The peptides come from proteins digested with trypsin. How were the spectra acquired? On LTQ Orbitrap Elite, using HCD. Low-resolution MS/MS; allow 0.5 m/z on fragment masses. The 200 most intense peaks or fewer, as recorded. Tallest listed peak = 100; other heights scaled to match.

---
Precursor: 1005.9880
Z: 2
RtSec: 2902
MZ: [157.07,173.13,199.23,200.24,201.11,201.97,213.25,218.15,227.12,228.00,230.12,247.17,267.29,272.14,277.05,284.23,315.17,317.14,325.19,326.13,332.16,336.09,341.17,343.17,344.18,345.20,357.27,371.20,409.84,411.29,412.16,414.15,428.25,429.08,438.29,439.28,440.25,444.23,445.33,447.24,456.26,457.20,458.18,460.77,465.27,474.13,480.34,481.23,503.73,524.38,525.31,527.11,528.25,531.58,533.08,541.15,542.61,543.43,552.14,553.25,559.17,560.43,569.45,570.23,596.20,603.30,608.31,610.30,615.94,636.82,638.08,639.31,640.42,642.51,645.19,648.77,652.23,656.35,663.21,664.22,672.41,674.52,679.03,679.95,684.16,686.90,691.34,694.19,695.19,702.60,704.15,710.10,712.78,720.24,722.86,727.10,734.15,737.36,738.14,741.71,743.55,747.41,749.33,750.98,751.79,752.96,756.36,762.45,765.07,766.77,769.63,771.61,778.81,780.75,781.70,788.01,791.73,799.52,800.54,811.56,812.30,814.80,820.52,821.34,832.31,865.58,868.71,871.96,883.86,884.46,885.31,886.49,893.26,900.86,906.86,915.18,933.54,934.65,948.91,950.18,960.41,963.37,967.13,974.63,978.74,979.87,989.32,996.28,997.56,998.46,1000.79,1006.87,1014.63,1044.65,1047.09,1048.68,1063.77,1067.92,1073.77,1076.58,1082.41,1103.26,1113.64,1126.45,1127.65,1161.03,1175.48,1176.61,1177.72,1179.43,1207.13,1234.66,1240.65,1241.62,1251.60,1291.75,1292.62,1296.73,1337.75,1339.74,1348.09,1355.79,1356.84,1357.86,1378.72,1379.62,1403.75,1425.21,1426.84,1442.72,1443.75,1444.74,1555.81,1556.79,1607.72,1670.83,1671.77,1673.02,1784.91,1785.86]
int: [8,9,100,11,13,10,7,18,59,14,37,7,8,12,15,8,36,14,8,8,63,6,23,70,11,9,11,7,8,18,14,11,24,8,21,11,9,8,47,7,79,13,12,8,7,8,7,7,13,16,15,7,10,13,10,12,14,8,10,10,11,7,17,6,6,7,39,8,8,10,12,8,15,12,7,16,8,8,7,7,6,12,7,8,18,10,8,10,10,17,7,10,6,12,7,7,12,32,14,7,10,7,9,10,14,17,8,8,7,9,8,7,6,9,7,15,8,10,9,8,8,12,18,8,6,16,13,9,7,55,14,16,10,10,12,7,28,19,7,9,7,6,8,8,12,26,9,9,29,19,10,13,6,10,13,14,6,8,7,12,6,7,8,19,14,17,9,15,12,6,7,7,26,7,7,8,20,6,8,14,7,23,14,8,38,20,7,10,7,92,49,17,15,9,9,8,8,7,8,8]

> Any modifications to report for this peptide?
Affirmative: oxidation on M11.

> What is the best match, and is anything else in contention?
#1 IINDLSDNEIM(+15.99)EYLNAK, probability 99%

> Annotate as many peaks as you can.
a2 (199.23), y12 (1442.72), b4 (456.26), y3 (332.16), b2 (227.12), y7 (884.46), y12 13C (1443.75), y4 (445.33), y5 (608.31), y3-NH3 (315.17), y6 (737.36), y8 (997.56), y10 (1240.65), a4 or y4-NH3 (428.25), b3 (341.17), b4-H2O (438.29), y9 (1126.45), y8 13C (998.46), y2 (218.15), b5 (569.45), y13 (1555.81), y7 13C (885.31), b4 13C (457.20), y2-NH3 (201.11), y13 13C (1556.79), b6 (656.35), y15 13C (1785.86), y14 (1670.83), y14 13C (1671.77), y15 (1784.91), y10 13C (1241.62), b12 (1403.75), b9 (1014.63)

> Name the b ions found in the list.
b2, b3, b4, b5, b6, b9 and b12.

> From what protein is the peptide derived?
Uncharacterized protein (Ccel_0183, B8I4L7, Ruminiclostridium cellulolyticum), residues 51 to 67.

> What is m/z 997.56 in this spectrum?
The ion at m/z 997.56 is y8, corresponding to the last 8 residues (IMEYLNAK), charge 1+.